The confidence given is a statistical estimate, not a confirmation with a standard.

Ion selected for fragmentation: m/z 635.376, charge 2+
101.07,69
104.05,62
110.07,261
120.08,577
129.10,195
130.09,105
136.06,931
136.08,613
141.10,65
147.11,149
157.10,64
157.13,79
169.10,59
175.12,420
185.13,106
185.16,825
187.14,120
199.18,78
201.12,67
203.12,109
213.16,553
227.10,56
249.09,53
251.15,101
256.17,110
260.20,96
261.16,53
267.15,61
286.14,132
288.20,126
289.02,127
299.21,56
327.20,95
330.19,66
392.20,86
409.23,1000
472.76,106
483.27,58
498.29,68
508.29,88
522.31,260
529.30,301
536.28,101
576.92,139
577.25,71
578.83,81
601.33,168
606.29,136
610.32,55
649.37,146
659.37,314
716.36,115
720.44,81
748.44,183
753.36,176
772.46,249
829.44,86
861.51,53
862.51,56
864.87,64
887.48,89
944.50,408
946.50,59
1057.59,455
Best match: LVLGDLHIPHR (0.99)
PTMs: none
Theoretical neutral mass: 1268.7353 Da
Matched intensity: 52%
Cleavages seen: 9 of 10
Organism: Homo sapiens
Residues the ladder does not order: P9-H10
Fragment assignments: 110.07: imm(H) | 175.12: y(1) | 185.16: a(2) | 213.16: b(2) | 251.15: int. LH | 286.14: int. LGD | 330.19: y(5)++ | 392.20: y(3)-NH3 | 409.23: y(3) | 472.76: y(8)++ | 498.29: b(5) | 522.31: y(4) | 529.30: y(9)++ | 578.83: y(10)++ | 659.37: y(5) | 720.44: a(7) | 748.44: b(7) | 772.46: y(6) | 861.51: b(8) | 862.51: b(8) isotope | 887.48: y(7) | 944.50: y(8) | 1057.59: y(9)

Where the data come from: The biological source of the sample is Homo sapiens. Conditions of this sample: run type: fraction series; strain: MHCC97H; material: cells; health: hepatocellular carcinoma; method: Q Exactive, data-dependent LC-MS/MS. Precursors were fragmented using HCD.